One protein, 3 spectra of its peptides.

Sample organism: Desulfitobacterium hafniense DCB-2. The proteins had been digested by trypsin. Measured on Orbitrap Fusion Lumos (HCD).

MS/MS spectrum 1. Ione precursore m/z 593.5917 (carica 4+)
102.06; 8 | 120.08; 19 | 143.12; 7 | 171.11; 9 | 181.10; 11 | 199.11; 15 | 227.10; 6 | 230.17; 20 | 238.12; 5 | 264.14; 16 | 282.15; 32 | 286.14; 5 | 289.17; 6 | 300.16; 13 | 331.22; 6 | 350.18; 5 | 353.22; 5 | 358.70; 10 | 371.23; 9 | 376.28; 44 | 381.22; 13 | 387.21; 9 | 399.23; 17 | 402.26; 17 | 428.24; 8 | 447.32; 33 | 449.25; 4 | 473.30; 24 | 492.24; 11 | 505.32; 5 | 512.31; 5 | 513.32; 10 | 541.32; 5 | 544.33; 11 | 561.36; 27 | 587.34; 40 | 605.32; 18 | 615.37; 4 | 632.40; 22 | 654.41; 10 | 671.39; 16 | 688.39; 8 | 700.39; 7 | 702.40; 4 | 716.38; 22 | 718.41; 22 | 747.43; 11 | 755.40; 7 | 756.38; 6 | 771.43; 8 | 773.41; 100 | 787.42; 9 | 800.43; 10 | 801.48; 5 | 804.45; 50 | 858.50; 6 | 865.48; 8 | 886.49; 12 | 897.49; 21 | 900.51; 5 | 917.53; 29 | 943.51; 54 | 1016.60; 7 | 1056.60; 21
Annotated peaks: immonium E (102.06), int(GI-CO) (143.12), int(GI) (171.11), int(PT-H2O) (181.10), int(PT) (199.11), tag ion (230.17), int(EGI-H2O) (282.15), int(IGD) (286.14), int(EGI) (300.16), b1+ (331.22), int(TVIG) (371.23), y1+ (376.28), int(PTTV) (399.23), b2+ (402.26), y2+ (447.32), b3+ (473.30), int(PTTVI) (512.31), y3-NH3+ (544.33), y3+ (561.36), b4+ (587.34), y4-NH3+ (615.37), y4+ (632.40), a5+ (688.39), b5+ (716.38), y5+ (747.43), b6-H2O+ (755.40), b6-NH3+ (756.38), b6+ (773.41), y6-NH3+ (787.42), y6+ (804.45), a7+ (858.50), b7+ (886.49), y7-NH3+ (900.51), y7+ (917.53), b8+ (943.51), y8+ (1016.60), b9+ (1056.60)
Candidate: [TMT6plex]-TAANEGIGLPTTVIGDANAK[TMT6plex]
ID confidence: 0.99

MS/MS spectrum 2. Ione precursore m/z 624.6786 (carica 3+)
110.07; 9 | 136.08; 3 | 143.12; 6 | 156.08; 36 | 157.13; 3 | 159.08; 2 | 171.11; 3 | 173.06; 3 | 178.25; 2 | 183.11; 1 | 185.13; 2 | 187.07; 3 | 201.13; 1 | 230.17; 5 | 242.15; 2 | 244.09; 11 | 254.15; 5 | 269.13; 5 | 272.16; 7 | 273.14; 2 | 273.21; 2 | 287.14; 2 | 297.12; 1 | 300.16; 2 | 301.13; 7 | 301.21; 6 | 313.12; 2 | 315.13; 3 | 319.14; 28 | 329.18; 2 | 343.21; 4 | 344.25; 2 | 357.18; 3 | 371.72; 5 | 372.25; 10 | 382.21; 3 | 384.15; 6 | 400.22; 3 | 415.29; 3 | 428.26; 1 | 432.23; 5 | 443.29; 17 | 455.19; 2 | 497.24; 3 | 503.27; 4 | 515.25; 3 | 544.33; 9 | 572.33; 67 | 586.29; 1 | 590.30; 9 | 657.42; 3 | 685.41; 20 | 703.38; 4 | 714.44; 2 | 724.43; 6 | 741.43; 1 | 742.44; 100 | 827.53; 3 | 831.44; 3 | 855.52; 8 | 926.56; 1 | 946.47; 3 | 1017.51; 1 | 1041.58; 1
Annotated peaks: immonium H (110.07), immonium Y (136.08), int(LG-CO) (143.12), y1+ (156.08), int(LA-CO) (157.13), int(SA) (159.08), int(LG) (171.11), int(DG) (173.06), int(IS-H2O) (183.11), int(LA) (185.13), int(AD) (187.07), int(IS) (201.13), tag ion (230.17), int(GLA) (242.15), int(ADG) (244.09), int(AIS-H2O) (254.15), int(AIS) (272.16), a1+ (273.21), int(ELG) (300.16), y2-H2O+ (301.13), b1+ (301.21), int(ADGA) (315.13), y2+ (319.14), int(GAIS) (329.18), a2+ (344.25), int(GLAD) (357.18), b2+ (372.25), a3+ (415.29), y3+ (432.23), b3+ (443.29), y4+ (503.27), a4+ (544.33), b4+ (572.33), y5+ (590.30), a5+ (657.42), b5+ (685.41), y6+ (703.38), a6+ (714.44), b6-H2O+ (724.43), b6+ (742.44), a7+ (827.53), y8+ (831.44), b7+ (855.52), b8+ (926.56), y9+ (946.47), y10+ (1017.51), b9+ (1041.58)
Candidate: [TMT6plex]-AAAELGLADGAISAIYH
ID confidence: 0.99

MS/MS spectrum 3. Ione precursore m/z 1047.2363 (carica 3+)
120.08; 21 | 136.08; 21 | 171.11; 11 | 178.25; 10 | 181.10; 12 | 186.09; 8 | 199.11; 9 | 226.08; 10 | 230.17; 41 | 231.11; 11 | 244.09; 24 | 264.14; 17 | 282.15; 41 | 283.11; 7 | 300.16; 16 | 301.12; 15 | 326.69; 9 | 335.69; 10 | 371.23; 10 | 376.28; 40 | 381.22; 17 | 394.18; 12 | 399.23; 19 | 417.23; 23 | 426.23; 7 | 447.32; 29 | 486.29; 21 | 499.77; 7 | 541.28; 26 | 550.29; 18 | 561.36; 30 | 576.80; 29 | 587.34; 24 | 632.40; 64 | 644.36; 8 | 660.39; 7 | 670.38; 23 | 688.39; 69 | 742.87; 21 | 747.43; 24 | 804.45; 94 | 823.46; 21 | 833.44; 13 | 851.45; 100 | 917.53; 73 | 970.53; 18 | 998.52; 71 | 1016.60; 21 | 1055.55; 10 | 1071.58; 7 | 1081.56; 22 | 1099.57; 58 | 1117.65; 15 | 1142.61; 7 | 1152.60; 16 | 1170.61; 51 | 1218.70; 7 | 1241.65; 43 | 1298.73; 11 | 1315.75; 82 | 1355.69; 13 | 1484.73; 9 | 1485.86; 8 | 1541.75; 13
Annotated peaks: immonium F (120.08), immonium Y (136.08), int(GI) (171.11), int(PT-H2O) (181.10), int(GQ) (186.09), int(PT) (199.11), int(NE-H2O) (226.08), tag ion (230.17), int(NE) (244.09), int(EGI-H2O) (282.15), int(NEG-H2O) (283.11), int(EGI) (300.16), int(NEG) (301.12), int(TVIG) (371.23), y1+ (376.28), int(PTTV) (399.23), y2+ (447.32), b3+ (486.29), y3+ (561.36), b4+ (587.34), y4+ (632.40), a5+ (660.39), b5-H2O+ (670.38), b5+ (688.39), y5+ (747.43), y6+ (804.45), a6+ (823.46), b6-H2O+ (833.44), b6+ (851.45), y7+ (917.53), a7+ (970.53), b7+ (998.52), y8+ (1016.60), a8+ (1071.58), b8-H2O+ (1081.56), b8+ (1099.57), y9+ (1117.65), a9+ (1142.61), b9-H2O+ (1152.60), b9+ (1170.61), y10+ (1218.70), b10+ (1241.65), y11-NH3+ (1298.73), y11+ (1315.75), b11+ (1355.69), b12+ (1484.73), y13+ (1485.86), b13+ (1541.75)
Candidate: [TMT6plex]-AGQTTYFTAANEGIGLPTTVIGDANAK[TMT6plex]
ID confidence: 0.99

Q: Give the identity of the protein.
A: Basic membrane lipoprotein (Dhaf_2259, B8FSS9).

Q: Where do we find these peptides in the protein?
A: AAAELGLADGAISAIYH (202-218), AGQTTYFTAANEGIGLPTTVIGDANAK (309-335), TAANEGIGLPTTVIGDANAK (316-335).

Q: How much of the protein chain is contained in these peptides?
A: That is 44 of 394 residues, so 11%.